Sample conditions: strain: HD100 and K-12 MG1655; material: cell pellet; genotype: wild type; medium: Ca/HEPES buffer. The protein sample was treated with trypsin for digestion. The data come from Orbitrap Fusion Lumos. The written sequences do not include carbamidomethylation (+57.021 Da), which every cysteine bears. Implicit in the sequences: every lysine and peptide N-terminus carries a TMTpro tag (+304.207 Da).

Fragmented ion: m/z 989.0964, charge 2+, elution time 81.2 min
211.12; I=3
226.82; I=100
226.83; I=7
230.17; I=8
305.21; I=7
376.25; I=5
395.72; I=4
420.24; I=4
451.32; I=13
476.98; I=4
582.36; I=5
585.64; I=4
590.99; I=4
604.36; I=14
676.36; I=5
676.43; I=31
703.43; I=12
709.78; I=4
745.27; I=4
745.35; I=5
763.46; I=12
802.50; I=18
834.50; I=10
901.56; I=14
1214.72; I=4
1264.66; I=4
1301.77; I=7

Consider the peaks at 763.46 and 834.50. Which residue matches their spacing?
The residue mass of alanine (A) is 71.04, which matches the gap of 71.04.

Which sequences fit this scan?
ALDVVVLEASPQK [99%]

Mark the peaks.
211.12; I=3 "unknown"
226.82; I=100 "unknown"
226.83; I=7 "unknown"
230.17; I=8 "unknown"
305.21; I=7 "tag ion"
376.25; I=5 "b1"
395.72; I=4 "unknown"
420.24; I=4 "unknown"
451.32; I=13 "y1"
476.98; I=4 "unknown"
582.36; I=5 "unknown"
585.64; I=4 "unknown"
590.99; I=4 "unknown"
604.36; I=14 "b3"
676.36; I=5 "unknown"
676.43; I=31 "y3"
703.43; I=12 "b4"
709.78; I=4 "unknown"
745.27; I=4 "unknown"
745.35; I=5 "unknown"
763.46; I=12 "y4"
802.50; I=18 "b5"
834.50; I=10 "y5"
901.56; I=14 "b6"
1214.72; I=4 "b9"
1264.66; I=4 "unknown"
1301.77; I=7 "b10"

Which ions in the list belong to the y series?
y1, y3, y4 and y5.